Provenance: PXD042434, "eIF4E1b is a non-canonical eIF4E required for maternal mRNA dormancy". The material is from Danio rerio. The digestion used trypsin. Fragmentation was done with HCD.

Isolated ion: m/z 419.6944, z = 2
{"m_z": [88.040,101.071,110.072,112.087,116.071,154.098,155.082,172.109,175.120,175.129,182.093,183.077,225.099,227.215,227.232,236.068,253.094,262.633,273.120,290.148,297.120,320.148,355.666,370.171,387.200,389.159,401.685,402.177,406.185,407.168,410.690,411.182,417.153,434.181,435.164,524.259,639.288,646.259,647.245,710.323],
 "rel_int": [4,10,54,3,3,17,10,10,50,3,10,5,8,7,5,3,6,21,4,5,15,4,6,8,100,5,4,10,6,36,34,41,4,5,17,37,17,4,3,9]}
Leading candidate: QADHPDR
Assignment confidence: 99%
Also possible: n/a
Elemental formula: C33H51N13O13
Explained intensity: 81%
Peak annotations: 88.040 (imm. D), 101.071 (a1), 110.072 (imm. H), 112.087 (imm. R-NH3), 172.109 (a2), 175.120 (y1), 182.093 (b2-H2O), 183.077 (b2-NH3), 225.099 (int(DH-CO)), 253.094 (int(DH)), 262.633 (y4^2), 273.120 (y2-NH3), 290.148 (y2), 297.120 (b3-H2O), 320.148 (y5^2), 355.666 (y6^2), 370.171 (y3-NH3), 387.200 (y3), 410.690 (parent-H2O^2), 411.182 (parent-NH3^2), 434.181 (b4-H2O), 435.164 (b4-NH3), 524.259 (y4), 639.288 (y5), 646.259 (b6-H2O), 647.245 (b6-NH3), 710.323 (y6)